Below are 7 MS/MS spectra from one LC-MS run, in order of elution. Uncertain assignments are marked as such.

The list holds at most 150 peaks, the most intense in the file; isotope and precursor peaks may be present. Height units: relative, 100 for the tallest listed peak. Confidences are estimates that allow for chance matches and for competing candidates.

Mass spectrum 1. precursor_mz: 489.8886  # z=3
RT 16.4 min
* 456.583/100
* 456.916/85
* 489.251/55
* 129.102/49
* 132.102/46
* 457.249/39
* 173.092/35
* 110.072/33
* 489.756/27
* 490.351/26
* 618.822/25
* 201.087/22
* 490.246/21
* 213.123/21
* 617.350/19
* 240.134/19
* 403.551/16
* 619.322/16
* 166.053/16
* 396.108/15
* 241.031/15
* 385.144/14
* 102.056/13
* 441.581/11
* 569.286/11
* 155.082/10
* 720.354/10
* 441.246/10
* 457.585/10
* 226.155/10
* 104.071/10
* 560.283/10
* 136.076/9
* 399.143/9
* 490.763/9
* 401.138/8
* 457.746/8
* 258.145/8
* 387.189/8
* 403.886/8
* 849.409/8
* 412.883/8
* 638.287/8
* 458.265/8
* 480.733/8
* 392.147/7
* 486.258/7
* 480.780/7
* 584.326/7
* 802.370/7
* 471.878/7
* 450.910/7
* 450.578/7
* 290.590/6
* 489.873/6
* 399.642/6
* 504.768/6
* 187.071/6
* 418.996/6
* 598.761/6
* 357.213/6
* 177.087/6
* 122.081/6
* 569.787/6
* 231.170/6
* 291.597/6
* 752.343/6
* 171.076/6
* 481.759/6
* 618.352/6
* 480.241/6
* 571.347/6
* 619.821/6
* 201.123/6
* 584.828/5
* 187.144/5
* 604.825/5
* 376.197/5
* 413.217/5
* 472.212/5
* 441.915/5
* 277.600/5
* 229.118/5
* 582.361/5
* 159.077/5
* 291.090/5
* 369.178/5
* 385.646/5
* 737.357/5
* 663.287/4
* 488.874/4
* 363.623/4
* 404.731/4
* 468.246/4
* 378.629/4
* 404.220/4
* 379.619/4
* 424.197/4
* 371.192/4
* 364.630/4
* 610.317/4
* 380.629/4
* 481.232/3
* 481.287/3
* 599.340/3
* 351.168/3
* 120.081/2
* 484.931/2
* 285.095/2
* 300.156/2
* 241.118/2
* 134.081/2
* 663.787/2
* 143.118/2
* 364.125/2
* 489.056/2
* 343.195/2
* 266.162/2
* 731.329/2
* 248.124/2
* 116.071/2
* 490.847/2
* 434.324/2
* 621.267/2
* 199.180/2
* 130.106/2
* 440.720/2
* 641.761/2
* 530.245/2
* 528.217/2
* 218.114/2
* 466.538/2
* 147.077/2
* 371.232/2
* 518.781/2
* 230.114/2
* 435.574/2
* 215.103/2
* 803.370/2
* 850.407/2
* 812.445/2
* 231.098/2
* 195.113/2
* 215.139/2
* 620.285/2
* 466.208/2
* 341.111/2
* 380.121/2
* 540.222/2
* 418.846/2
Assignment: none found
Neutral mass: 1466.644 Da

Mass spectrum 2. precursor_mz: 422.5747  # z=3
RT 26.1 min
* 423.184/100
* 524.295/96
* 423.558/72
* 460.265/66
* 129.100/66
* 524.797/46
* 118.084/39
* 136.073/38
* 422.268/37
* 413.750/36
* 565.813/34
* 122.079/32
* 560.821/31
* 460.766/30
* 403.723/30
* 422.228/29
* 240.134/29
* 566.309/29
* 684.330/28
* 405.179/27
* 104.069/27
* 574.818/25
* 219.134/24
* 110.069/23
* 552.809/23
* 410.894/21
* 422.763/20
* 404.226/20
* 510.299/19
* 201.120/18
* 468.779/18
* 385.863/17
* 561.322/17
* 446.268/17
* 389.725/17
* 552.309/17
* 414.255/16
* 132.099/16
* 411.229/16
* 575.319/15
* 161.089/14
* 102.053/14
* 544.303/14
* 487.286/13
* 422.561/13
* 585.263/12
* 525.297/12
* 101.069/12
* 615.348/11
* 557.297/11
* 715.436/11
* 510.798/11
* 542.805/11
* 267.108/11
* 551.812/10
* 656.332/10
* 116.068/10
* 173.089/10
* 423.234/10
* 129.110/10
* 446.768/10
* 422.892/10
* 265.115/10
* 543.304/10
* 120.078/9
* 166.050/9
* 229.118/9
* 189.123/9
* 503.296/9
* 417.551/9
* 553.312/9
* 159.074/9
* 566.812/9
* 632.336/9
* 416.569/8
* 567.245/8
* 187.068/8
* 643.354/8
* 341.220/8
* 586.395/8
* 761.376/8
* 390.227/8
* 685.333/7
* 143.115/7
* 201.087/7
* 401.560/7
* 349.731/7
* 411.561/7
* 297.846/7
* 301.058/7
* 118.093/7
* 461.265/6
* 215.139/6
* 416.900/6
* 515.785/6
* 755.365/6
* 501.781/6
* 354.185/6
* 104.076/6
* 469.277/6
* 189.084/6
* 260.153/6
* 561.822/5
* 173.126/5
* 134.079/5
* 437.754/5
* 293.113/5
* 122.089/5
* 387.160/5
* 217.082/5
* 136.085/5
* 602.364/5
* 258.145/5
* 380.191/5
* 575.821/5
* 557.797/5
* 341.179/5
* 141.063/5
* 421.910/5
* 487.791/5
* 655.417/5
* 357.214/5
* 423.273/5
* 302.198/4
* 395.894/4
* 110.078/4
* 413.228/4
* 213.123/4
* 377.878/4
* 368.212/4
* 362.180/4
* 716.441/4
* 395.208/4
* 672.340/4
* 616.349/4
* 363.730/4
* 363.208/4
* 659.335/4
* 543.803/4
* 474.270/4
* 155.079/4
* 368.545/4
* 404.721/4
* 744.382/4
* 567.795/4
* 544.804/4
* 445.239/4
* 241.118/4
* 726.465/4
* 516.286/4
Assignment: RERHQVIQTV
Match confidence: 90%
Next best: none close
Bond coverage: 5 of 9 | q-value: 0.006 | Neutral mass: 1264.702 Da
Peak annotations: H immonium = 110.069, y1+ = 118.084, y2+ = 219.134, int(QVI) = 341.220, b5++ = 354.185, b6-NH3++ = 395.208, b6++ = 403.723, b6++ 13C = 404.226, p-H2O+++ = 416.569, p-H2O+++ 13C = 416.900, int(RHQ) = 422.228, b7++ = 460.265, b7++ 13C = 460.766, b7++ 13C2 = 461.265, int(QVIQ) = 469.277, b8-NH3++ = 515.785, b8-NH3++ 13C = 516.286, b8++ = 524.295, b8++ 13C = 524.797, b8++ 13C2 = 525.297, b9-H2O++ = 565.813, b9-H2O++ 13C = 566.309, b9-H2O++ 13C2 = 566.812, b9++ = 574.818, b9++ 13C = 575.319, b9++ 13C2 = 575.821

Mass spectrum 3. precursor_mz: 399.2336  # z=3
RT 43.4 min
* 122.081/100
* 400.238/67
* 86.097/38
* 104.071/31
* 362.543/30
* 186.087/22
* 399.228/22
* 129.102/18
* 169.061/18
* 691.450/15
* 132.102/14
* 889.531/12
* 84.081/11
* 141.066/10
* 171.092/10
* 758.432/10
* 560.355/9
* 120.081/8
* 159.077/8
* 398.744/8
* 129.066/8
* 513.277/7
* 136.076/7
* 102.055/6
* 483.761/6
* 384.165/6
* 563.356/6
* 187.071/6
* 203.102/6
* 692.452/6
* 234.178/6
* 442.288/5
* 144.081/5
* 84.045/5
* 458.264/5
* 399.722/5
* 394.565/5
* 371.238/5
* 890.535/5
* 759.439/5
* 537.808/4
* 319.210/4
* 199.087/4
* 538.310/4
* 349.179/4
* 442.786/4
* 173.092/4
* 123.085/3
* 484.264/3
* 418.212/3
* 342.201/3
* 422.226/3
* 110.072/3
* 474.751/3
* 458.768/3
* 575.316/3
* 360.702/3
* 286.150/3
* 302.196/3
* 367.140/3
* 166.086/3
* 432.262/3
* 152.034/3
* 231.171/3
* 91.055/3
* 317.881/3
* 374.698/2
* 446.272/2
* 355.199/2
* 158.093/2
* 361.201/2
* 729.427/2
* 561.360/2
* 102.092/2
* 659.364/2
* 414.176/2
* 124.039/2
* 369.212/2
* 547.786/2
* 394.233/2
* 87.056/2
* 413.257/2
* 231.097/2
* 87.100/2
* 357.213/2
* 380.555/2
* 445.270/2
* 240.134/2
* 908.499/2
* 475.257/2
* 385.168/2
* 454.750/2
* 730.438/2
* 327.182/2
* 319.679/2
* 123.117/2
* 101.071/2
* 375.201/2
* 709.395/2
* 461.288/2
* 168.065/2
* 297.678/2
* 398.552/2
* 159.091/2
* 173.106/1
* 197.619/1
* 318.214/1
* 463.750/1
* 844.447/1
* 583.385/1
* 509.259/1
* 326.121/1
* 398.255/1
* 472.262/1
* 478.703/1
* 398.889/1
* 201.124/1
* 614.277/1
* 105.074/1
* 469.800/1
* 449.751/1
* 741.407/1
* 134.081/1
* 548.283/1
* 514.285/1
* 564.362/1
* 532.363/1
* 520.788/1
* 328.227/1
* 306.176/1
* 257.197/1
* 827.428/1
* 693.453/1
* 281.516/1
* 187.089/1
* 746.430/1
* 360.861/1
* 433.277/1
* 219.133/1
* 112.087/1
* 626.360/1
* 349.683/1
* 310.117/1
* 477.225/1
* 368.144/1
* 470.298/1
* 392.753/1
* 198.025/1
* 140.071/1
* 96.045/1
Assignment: unidentified
Neutral mass: 1194.679 Da

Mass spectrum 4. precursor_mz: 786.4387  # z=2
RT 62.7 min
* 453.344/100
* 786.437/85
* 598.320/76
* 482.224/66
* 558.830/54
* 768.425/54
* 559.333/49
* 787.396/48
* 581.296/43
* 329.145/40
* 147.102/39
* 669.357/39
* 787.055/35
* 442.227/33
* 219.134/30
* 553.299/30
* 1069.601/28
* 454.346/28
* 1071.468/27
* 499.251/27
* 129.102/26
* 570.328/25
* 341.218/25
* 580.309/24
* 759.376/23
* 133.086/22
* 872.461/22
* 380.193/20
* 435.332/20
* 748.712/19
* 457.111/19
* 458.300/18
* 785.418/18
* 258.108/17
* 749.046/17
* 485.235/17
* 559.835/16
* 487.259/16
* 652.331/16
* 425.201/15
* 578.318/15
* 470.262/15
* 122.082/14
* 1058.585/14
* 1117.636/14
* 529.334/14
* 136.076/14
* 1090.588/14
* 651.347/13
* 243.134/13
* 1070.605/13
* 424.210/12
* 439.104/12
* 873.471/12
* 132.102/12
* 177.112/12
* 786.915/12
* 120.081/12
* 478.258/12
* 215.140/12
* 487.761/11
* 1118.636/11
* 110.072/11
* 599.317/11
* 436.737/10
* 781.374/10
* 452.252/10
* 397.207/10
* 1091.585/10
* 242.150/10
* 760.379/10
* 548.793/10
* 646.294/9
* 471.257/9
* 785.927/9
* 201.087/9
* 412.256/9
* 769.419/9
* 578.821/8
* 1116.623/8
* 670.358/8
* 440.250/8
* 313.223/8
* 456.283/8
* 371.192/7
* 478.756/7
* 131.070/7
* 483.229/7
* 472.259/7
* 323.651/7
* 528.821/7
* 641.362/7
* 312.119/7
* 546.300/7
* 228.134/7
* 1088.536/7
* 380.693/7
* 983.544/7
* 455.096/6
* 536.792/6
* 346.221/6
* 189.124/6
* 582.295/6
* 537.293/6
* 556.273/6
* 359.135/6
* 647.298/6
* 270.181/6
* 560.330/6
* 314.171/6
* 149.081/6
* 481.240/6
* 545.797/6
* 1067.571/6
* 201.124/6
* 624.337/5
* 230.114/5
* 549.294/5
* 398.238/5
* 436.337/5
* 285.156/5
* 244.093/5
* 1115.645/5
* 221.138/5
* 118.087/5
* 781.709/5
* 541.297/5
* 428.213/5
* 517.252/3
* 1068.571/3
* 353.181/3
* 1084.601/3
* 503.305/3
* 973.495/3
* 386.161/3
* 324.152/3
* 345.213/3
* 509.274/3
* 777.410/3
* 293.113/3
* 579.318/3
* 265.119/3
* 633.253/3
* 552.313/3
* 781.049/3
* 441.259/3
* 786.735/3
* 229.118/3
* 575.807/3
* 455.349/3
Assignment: no confident match
Neutral mass: 1570.863 Da

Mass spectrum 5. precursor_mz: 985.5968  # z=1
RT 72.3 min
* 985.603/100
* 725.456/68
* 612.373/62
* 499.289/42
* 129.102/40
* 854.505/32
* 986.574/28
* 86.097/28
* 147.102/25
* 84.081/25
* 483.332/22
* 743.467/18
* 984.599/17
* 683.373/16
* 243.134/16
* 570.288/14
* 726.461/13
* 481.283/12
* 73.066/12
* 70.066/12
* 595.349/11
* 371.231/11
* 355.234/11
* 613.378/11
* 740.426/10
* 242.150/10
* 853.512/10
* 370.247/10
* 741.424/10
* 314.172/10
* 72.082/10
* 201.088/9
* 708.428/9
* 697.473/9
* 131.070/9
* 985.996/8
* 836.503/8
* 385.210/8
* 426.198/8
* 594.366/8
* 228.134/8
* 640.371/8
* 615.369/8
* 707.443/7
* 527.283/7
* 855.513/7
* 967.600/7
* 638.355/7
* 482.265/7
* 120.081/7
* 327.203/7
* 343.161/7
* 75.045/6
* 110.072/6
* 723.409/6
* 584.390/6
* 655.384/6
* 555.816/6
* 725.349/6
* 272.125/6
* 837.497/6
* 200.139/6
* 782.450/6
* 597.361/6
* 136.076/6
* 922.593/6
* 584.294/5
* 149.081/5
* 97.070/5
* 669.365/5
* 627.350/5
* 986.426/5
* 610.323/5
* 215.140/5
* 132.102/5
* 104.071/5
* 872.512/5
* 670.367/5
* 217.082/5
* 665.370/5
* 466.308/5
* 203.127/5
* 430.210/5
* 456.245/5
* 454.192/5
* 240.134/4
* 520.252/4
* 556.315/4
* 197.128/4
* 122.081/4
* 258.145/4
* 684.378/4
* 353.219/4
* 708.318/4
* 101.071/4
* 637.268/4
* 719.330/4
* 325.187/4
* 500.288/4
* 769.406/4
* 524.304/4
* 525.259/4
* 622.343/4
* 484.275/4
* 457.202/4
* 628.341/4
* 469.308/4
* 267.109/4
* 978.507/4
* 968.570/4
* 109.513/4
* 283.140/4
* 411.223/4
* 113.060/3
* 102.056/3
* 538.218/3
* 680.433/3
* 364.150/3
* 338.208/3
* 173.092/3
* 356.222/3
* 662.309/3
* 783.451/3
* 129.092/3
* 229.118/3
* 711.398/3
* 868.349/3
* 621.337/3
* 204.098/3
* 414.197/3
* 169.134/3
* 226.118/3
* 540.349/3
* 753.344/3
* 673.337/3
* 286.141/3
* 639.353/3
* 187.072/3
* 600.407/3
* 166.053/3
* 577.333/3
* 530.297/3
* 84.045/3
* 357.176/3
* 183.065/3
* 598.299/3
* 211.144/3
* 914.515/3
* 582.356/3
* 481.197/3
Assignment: LEKQLIEL
Match confidence: 98%
Next best: none close
Bond coverage: 7 of 7 | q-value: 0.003 | Neutral mass: 984.590 Da
Peak annotations: E-H2O immonium = 84.045, K-NH3 immonium = 84.081, L/I immonium = 86.097, Q immonium = 101.071, E immonium = 102.056, y1+ = 132.102, a2+ = 215.140, int(EK-H2O) = 240.134, int(QL) = 242.150, b2+ = 243.134, int(EK) = 258.145, int(QLI) = 355.234, y3-H2O+ = 356.222, int(KQL) = 370.247, b3+ = 371.231, y4-H2O+ = 469.308, b4-H2O+ = 481.283, b4-NH3+ = 482.265, int(KQLI) = 483.332, int(QLIE) = 484.275, b4+ = 499.289, b4+ 13C = 500.288, b5-H2O+ = 594.366, b5-NH3+ = 595.349, y5-H2O+ = 597.361, b5+ = 612.373, b5+ 13C = 613.378, y5+ = 615.369, b6-H2O+ = 707.443, b6-NH3+ = 708.428, b6+ = 725.456, b6+ 13C = 726.461, y6+ = 743.467, b7+ = 854.505, b7+ 13C = 855.513, y7+ = 872.512, p-NH3+ = 968.570

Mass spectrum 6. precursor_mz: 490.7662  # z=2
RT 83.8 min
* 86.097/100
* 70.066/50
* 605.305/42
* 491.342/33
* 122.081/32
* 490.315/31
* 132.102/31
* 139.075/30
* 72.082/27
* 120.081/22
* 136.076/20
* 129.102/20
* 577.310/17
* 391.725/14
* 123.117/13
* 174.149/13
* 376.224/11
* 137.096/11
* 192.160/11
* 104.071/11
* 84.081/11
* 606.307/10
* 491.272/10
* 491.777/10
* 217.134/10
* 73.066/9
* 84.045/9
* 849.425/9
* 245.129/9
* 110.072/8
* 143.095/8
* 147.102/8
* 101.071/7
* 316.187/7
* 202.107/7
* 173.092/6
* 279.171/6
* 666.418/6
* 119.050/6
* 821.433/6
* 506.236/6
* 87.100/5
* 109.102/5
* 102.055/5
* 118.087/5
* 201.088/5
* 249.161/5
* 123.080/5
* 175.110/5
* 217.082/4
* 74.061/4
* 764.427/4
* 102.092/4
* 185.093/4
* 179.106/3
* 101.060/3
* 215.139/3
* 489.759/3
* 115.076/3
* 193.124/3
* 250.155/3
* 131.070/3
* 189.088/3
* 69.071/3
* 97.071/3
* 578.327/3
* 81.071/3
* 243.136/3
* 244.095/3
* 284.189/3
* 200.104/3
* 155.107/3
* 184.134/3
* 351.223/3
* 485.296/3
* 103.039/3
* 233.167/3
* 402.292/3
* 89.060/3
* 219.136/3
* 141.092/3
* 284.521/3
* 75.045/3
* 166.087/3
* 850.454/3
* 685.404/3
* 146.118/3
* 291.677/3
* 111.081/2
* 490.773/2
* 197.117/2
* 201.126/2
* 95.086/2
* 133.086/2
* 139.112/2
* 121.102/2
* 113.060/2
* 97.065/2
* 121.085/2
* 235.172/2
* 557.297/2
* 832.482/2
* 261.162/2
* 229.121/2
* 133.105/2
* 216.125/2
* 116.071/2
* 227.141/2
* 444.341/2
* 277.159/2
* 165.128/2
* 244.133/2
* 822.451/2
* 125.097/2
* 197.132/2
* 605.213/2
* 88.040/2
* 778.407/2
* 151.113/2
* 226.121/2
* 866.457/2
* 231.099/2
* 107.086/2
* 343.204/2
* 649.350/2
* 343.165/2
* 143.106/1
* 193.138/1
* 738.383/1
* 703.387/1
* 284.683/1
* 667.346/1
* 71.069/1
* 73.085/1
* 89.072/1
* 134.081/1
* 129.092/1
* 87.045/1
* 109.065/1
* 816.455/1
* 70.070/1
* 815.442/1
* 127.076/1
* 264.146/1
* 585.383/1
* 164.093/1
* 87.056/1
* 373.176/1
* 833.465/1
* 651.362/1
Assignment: not identified
Neutral mass: 979.518 Da

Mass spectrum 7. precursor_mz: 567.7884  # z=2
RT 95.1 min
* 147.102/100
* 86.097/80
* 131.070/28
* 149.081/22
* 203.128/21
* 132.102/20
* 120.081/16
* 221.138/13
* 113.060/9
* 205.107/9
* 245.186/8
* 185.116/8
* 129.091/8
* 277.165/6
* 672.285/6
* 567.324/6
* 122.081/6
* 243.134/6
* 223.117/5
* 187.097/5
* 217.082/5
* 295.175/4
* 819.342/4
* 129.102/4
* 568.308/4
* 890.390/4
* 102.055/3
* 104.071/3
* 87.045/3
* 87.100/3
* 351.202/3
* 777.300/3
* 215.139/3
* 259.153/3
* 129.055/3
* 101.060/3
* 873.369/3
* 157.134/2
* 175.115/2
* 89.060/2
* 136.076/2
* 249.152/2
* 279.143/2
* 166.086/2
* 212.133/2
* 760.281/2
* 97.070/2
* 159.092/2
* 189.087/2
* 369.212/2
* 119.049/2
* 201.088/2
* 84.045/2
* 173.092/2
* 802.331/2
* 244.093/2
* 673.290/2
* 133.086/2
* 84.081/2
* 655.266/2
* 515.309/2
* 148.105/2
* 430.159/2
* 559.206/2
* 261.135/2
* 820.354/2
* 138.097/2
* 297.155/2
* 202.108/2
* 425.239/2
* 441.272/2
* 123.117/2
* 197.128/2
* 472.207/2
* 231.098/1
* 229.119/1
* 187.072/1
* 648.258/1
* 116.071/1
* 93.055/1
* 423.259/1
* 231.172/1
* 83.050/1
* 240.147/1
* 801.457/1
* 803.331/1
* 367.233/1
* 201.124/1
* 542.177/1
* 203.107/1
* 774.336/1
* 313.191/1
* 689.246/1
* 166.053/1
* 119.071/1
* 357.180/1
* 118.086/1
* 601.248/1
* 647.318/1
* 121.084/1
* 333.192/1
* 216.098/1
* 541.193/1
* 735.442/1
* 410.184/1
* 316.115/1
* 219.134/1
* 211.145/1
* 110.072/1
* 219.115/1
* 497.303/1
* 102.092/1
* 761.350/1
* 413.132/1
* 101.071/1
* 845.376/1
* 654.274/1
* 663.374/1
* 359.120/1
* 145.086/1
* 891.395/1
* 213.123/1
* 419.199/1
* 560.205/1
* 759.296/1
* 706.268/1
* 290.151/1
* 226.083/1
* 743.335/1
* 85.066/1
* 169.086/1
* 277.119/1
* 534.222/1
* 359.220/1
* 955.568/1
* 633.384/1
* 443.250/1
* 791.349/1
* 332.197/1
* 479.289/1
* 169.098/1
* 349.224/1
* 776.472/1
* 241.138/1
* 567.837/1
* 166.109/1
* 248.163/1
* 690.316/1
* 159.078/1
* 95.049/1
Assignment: IENDEAFAIL
Match confidence: 95%
Next best: none close
Bond coverage: 7 of 9 | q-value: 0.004 | Neutral mass: 1133.562 Da
Peak annotations: E-H2O immonium = 84.045, L/I immonium = 86.097, L/I immonium 13C = 87.100, E immonium = 102.055, F immonium = 120.081, F immonium 13C = 121.084, y1+ = 132.102, a2+ = 215.139, b2+ = 243.134, y2+ = 245.186, int(AFA) = 290.151, int(DEA) = 316.115, int(FAI) = 332.197, b3+ = 357.180, int(END) = 359.120, int(NDEA) = 430.159, b4+ = 472.207, b5+ = 601.248, b6-H2O+ = 654.274, y6+ = 663.374, b6+ = 672.285, b6+ 13C = 673.290, b7-NH3+ = 802.331, b7-NH3+ 13C = 803.331, b8-NH3+ = 873.369, b8+ = 890.390, b8+ 13C = 891.395

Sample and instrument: organism=Homo sapiens. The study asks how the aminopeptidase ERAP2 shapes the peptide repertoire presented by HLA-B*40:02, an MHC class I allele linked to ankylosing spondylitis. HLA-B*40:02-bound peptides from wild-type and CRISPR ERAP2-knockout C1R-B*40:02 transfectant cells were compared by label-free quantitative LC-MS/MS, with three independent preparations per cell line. Recorded for this sample: strain: HMy2.C1R transfected with HLA-B*40:02; material: B lymphoblastoid cells; extract: HLA class I-bound peptides (W6/32 immunoaffinity, acid elution). The samples were not digested with a protease. The instrument was Q Exactive, and the fragmentation method was HCD.